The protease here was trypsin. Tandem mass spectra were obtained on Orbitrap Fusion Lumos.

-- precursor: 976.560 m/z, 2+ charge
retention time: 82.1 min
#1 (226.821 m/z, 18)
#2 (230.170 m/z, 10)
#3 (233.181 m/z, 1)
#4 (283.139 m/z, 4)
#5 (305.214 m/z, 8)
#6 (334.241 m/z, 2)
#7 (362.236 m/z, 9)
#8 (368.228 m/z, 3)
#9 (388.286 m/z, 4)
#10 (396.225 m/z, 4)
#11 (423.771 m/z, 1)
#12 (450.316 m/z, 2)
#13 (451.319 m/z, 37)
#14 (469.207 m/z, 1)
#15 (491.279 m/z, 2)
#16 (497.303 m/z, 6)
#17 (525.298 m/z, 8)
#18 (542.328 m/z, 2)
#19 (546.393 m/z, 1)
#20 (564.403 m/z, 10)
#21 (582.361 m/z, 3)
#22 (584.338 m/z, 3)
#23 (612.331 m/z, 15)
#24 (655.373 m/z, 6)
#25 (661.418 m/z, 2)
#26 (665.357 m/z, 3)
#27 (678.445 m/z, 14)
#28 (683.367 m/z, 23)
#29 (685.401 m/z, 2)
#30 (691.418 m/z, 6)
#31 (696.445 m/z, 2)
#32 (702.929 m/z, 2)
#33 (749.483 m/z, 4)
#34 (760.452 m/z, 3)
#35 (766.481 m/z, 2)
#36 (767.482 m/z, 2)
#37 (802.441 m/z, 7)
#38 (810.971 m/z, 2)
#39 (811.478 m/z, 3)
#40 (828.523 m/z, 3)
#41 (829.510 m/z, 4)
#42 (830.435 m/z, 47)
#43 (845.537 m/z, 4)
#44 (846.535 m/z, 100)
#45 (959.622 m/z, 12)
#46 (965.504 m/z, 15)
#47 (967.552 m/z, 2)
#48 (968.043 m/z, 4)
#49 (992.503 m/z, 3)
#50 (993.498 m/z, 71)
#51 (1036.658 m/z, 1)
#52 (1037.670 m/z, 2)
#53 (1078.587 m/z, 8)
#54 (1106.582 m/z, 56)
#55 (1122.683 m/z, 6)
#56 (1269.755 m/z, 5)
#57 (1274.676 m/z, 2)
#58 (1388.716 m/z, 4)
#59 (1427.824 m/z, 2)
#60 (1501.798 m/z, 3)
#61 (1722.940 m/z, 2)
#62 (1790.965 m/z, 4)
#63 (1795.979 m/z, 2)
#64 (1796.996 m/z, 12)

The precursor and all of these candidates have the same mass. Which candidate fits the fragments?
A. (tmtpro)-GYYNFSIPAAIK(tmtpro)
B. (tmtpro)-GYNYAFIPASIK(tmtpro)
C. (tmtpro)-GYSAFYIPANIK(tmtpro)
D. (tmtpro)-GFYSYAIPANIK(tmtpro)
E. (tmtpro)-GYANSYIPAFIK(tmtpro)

C: (tmtpro)-GYSAFYIPANIK(tmtpro).

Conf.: 0.99
Peak assignments:
mz,ion
846.535,y5
993.498,b6
1106.582,b7
830.435,b5
451.319,y1
683.367,b4
965.504,a6
612.331,b3
678.445,y3
959.622,y6
564.403,y2
362.236,b1
1078.587,a7
525.298,b2
305.214,intact tag
802.441,a5
655.373,a4
497.303,a2
1122.683,y7
1269.755,y8
968.043,precursor-NH3++
829.510,y5-NH3
283.139,int PAN
1388.716,b10
396.225,int IPAN
749.483,y4
1501.798,b11
665.357,b4-H2O
584.338,a3
967.552,precursor-H2O++
1274.676,b9
661.418,y3-NH3
1427.824,y10
334.241,a1
469.207,int YSAF
546.393,y2-H2O